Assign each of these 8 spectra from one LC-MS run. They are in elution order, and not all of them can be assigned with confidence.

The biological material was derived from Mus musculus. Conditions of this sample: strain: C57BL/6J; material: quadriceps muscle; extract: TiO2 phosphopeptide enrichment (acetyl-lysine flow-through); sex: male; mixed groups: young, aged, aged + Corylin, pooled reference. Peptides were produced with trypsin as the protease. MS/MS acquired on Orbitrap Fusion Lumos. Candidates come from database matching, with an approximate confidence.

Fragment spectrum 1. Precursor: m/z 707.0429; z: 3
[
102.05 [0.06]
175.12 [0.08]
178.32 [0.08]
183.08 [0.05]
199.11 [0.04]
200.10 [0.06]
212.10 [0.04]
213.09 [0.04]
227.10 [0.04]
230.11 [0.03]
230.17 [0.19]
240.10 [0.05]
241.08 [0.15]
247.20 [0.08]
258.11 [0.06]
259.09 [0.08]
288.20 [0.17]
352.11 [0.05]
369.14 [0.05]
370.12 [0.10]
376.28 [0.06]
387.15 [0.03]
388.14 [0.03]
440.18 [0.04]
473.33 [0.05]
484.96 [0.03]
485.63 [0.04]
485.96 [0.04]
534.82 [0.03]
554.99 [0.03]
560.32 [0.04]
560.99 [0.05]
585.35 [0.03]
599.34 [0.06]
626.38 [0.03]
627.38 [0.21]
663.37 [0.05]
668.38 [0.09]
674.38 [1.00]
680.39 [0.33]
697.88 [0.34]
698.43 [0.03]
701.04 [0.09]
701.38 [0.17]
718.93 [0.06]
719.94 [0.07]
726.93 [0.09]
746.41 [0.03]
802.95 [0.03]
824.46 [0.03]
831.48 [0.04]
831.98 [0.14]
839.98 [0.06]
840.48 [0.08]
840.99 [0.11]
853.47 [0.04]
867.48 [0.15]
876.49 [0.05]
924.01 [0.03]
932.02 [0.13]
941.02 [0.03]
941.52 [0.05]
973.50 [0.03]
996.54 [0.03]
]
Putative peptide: [+229.1629]-LGSRPSIQEQS[+79.9663]PLELR, 99%
Elemental formula: C85[13C]4H153N25[15N]O31P
Monoisotopic mass: 2118.1037 Da
Bonds covered: 6 of 15
Fragment assignments: 674.38: prec-98^3, 697.88: b11-98^2, 627.38: y5, 230.17: tag ion, 288.20: y2, 701.38: prec-18^3 iso1, 867.48: b14-98^2, 701.04: prec-18^3, 175.12: y1, 599.34: b9^2, 102.05: imm. E, 258.11: internal-QE, 663.37: b10^2, 240.10: internal-QE-18, 534.82: b8^2, 746.41: b12-98^2, 802.95: b13-98^2, 230.11: internal-QE-28, 626.38: b4-17, 924.01: b15-98^2, 824.46: y7-98

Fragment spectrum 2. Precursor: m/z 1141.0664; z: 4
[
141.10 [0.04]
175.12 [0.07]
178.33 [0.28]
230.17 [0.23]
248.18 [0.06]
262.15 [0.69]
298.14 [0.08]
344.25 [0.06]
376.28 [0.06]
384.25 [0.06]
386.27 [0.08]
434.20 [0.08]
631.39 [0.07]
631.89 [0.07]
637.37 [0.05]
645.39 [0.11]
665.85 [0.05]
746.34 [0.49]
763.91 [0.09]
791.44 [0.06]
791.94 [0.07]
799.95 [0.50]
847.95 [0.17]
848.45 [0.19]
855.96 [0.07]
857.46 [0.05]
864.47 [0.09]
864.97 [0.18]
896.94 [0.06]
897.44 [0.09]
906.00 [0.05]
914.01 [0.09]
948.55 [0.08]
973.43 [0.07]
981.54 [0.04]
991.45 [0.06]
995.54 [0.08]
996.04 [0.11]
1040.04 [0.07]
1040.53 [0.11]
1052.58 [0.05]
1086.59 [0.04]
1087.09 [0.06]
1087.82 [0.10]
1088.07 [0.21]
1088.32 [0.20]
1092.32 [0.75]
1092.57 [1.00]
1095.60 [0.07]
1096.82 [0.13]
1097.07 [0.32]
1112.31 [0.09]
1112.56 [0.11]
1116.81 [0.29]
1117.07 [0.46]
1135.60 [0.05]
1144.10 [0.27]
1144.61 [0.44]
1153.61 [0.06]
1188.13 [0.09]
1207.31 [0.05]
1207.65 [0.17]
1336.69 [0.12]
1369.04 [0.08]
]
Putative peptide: [+229.1629]-RGPARPSLPGAPPDEVYLS[+79.9663]DSPAEPAPVK[+229.1629]TGS[+79.9663]PSQGDSR, 75%; alternatively [+229.1629]-RGPARPSLPGAPPDEVYLSDS[+79.9663]PAEPAPVK[+229.1629]TGS[+79.9663]PSQGDSR, 5%; alternatively [+229.1629]-RGPARPSLPGAPPDEVYLS[+79.9663]DSPAEPAPVK[+229.1629]T[+79.9663]GSPSQGDSR, 5%
The fragments leave the site open.
Fragment assignments (top candidate): 262.15: y2, 799.95: b14^2, 746.34: y7, 1144.61: b20-98^2 iso1, 1144.10: b20-98^2, 230.17: tag ion, 848.45: y15-98^2 iso1, 864.97: b15^2 iso1, 847.95: y15-98^2, 645.39: b11^2, 996.04: b17^2 iso1, 1040.53: y19-98^2 iso1, 864.47: b15^2, 763.91: y13-98^2, 897.44: y15^2 iso1, 914.01: b16^2, 995.54: b17^2, 298.14: internal-PAE, 434.20: y4, 386.27: b1, 175.12: y1, 1040.04: y19-98^2, 791.94: b14-17^2 iso1, 973.43: y10-98, 855.96: b15-17^2, 384.25: b5^2, 1087.09: b19-98^2 iso1, 791.44: b14-17^2, 896.94: y15^2, 665.85: y11-98^2, 1086.59: b19-98^2

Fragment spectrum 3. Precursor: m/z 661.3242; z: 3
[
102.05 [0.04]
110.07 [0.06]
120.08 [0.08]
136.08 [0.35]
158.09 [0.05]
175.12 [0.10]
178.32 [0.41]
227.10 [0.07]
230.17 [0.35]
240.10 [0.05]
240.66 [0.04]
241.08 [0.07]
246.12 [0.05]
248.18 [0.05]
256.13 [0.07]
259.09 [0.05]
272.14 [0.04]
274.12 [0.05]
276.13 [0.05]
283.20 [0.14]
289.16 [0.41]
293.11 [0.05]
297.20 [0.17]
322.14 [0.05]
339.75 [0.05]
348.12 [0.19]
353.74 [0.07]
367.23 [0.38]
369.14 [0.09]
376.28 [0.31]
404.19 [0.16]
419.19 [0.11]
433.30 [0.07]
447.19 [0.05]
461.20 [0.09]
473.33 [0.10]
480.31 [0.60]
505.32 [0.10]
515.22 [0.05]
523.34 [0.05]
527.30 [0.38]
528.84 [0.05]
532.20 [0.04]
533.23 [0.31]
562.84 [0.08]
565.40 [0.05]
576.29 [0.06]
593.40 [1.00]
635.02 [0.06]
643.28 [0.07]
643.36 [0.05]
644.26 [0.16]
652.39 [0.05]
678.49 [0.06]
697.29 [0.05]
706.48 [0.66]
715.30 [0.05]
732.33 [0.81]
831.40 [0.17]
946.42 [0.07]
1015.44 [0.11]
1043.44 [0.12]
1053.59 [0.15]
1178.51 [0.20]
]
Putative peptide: [+229.1629]-HILIYS[+79.9663]DVAQEDGGR, 99%
Elemental formula: C80[13C]4H134N22[15N]O30P
Monoisotopic mass: 1980.9509 Da
Bonds covered: 11 of 14
Fragment assignments: 593.40: b3, 732.33: y7, 706.48: b4, 480.31: b2, 289.16: y3, 527.30: b7-98^2, 367.23: b1, 136.08: imm. Y, 230.17: tag ion, 533.23: y5, 1178.51: y11-98, 297.20: b3^2, 831.40: y8, 404.19: y4, 644.26: y6-17, 1053.59: b7-98, 1015.44: y10-98, 175.12: y1, 643.28: y6-18, 946.42: y9, 353.74: b4^2, 110.07: imm. H, 576.29: b7^2, 678.49: a4, 715.30: y7-17, 158.09: y1-17, 515.22: y5-18, 565.40: a3, 322.14: y6-18^2, 240.66: b2^2, 272.14: y3-17, 102.05: imm. E

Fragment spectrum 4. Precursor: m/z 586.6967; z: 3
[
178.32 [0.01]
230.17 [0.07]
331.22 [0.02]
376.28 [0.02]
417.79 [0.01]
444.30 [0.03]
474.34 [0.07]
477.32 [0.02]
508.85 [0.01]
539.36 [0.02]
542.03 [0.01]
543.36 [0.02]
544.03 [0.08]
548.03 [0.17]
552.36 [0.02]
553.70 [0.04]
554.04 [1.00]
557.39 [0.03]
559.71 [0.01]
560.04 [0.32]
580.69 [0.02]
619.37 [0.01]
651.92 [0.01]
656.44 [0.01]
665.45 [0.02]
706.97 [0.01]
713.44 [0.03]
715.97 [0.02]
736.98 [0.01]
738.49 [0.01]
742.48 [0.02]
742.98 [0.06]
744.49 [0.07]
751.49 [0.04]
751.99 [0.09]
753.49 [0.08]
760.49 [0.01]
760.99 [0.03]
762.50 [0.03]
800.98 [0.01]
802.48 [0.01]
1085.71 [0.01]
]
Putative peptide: [+229.1629]-TLLSS[+79.9663]LK[+229.1629]TK[+229.1629], 90%; alternatively [+229.1629]-TLLS[+79.9663]SLK[+229.1629]TK[+229.1629], 5%
The fragments leave the site open.
Elemental formula: C68[13C]12H144N14[15N]3O23P
Monoisotopic mass: 1757.0672 Da
Bonds covered: 7 of 8
Fragment assignments (top candidate): 554.04: prec-98^3, 230.17: tag ion, 474.34: y4^2, 444.30: b2, 713.44: b5-98, 557.39: b3, 331.22: b1, 376.28: y1, 477.32: y2, 552.36: y6-98^2, 580.69: prec-18^3, 665.45: y8-98^2, 417.79: y3^2, 508.85: y5-98^2

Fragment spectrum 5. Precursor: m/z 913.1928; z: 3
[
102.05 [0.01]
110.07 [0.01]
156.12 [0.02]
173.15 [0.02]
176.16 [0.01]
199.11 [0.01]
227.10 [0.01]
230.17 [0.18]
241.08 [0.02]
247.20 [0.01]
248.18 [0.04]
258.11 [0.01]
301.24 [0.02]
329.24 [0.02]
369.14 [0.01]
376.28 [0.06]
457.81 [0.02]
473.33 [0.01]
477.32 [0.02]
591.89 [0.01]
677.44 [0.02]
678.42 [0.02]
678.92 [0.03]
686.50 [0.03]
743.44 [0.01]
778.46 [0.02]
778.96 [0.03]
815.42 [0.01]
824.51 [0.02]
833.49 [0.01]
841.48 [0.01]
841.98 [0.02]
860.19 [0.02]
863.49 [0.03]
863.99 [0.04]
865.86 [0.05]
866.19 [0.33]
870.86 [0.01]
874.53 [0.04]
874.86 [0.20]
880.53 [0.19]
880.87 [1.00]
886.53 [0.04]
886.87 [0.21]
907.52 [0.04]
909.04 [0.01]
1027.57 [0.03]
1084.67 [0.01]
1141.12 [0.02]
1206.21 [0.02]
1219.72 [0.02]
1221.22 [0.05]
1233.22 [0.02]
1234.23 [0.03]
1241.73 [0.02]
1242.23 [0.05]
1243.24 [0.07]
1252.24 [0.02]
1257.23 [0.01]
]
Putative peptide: [+229.1629]-VK[+229.1629]IDTS[+79.9663]AESSK[+229.1629]FSLTK[+229.1629], 65%; alternatively [+229.1629]-VK[+229.1629]IDT[+79.9663]SAESSK[+229.1629]FSLTK[+229.1629], 30%
The fragments leave the site open.
Fragment assignments (top candidate): 880.53: prec-98^3, 230.17: tag ion, 376.28: y1, 907.52: prec-17^3, 863.99: y12-98^2 iso1, 778.96: y10^2 iso1, 678.92: y8^2 iso1, 686.50: b2, 863.49: y12-98^2, 824.51: y5, 677.44: y4, 678.42: y8^2, 778.46: y10^2, 477.32: y2, 457.81: b4^2, 329.24: b1, 301.24: a1, 1084.67: b6-98, 102.05: imm. E

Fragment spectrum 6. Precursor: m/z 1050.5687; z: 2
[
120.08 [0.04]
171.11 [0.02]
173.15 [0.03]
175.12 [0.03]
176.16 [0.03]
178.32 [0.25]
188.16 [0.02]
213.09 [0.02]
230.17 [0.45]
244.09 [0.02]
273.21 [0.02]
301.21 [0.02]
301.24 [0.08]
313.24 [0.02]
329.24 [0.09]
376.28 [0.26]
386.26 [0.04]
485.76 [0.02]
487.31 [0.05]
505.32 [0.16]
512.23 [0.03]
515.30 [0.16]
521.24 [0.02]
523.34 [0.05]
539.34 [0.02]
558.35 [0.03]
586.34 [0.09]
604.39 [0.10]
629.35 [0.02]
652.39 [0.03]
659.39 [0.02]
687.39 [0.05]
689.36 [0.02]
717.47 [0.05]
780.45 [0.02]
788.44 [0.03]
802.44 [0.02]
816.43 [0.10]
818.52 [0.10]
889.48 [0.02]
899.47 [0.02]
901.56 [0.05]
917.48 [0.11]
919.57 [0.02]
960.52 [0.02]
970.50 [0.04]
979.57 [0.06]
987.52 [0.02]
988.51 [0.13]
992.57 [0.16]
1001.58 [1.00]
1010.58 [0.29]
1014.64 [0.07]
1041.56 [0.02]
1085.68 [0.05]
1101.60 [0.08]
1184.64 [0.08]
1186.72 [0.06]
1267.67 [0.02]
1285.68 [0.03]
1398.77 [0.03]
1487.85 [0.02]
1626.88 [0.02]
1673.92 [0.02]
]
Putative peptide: [+229.1629]-VGEATETALT[+79.9663]TLVEK[+229.1629], 98%
Elemental formula: C83[13C]8H157N18[15N]2O33P
Monoisotopic mass: 2099.1169 Da
Bonds covered: 14 of 14
Fragment assignments: 1001.58: prec-98^2, 230.17: tag ion, 376.28: y1, 505.32: y2, 515.30: b3, 988.51: b8, 917.48: b7, 816.43: b6, 818.52: y5, 604.39: y3, 586.34: b4, 329.24: b1, 1101.60: b9, 1184.64: b10-98, 301.24: a1, 1014.64: y7-98, 1186.72: y9-98, 487.31: a3, 717.47: y4, 901.56: y6-98, 687.39: b5, 1085.68: y8-98, 970.50: b8-18, 386.26: b2, 1398.77: b12-98, 788.44: a6, 558.35: a4, 1285.68: b11-98, 899.47: b7-18, 659.39: a5, 1626.88: b14-98, 1041.56: prec-18^2, 1487.85: y12-98, 889.48: a7, 1673.92: y14-98, 1267.67: y9-17, 960.52: a8

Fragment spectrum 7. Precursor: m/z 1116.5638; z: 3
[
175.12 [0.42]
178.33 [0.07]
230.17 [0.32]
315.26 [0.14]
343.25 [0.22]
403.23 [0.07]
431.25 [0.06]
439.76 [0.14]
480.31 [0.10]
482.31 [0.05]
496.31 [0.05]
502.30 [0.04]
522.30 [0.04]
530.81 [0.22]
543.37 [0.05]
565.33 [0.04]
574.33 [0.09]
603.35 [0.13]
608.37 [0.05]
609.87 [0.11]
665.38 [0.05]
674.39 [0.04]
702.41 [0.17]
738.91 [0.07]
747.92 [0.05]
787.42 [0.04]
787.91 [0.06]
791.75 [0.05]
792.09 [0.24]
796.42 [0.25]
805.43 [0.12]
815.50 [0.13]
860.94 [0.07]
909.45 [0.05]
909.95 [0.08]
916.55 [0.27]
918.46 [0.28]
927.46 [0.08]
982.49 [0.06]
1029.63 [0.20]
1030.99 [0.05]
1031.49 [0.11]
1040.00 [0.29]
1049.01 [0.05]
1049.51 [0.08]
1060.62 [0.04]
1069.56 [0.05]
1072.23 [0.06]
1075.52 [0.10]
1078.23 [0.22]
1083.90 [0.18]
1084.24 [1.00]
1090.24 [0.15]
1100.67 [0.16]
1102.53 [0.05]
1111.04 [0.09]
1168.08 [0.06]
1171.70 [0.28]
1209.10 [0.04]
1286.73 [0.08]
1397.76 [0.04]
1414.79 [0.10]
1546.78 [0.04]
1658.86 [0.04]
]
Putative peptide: [+229.1629]-IHQNRLS[+79.9663]SVTEDEDQDAALTIVTVLDR, 95%
Elemental formula: C135[13C]4H233N39[15N]O53P
Monoisotopic mass: 3346.6609 Da
Bonds covered: 18 of 26
Fragment assignments: 175.12: y1, 230.17: tag ion, 1040.00: b16-98^2, 1171.70: y11, 918.46: b14-98^2, 916.55: y8, 796.42: b12-98^2, 530.81: b7-98^2, 343.25: b1, 1029.63: y9, 1083.90: prec-98^3, 702.41: y6, 1100.67: y10, 439.76: b5^2, 315.26: a1, 603.35: y5, 815.50: y7, 1414.79: y13, 480.31: b2, 1075.52: b17-98^2, 1111.04: b18-98^2, 574.33: b8-98^2, 1286.73: y12, 860.94: b13-98^2, 403.23: y3, 738.91: b11-98^2, 431.25: b5-17^2, 982.49: b15-98^2, 608.37: b3, 496.31: b6^2, 674.39: b10-98^2, 502.30: y4, 1060.62: b7-98, 1397.76: y13-17, 1658.86: y15

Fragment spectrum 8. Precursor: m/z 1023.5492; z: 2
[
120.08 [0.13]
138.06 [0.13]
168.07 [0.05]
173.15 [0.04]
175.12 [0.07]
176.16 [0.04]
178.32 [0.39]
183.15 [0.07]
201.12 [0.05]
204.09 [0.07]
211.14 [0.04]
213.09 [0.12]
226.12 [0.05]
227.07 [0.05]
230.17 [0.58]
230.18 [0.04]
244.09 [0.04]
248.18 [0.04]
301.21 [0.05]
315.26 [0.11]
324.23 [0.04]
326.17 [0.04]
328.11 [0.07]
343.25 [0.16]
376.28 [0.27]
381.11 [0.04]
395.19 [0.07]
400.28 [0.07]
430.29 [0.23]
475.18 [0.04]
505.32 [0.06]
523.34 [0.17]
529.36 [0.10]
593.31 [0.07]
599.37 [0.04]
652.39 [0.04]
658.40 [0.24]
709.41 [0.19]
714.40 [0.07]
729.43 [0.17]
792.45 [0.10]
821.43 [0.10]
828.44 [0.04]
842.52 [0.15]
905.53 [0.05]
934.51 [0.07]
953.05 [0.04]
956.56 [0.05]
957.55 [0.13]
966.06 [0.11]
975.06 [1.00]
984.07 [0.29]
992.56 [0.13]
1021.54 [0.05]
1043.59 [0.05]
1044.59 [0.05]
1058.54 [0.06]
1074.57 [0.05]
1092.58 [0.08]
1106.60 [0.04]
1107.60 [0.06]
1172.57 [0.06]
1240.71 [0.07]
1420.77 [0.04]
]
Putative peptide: [+229.1629]-LSVEALNSLT[+79.9663]GEFK[+229.1629], 99%
Elemental formula: C83[13C]8H151N18[15N]2O30P
Monoisotopic mass: 2045.0852 Da
Bonds covered: 12 of 13
Fragment assignments: 230.17: tag ion, 376.28: y1, 658.40: b4, 430.29: b2, 709.41: y4, 729.43: b5, 523.34: y2, 343.25: b1, 842.52: b6, 120.08: imm. F, 992.56: y7-98, 315.26: a1, 529.36: b3, 792.45: y5-98, 1044.59: b8 iso1, 1043.59: b8, 956.56: b7, 905.53: y6-98, 1106.60: y8-98, 652.39: y3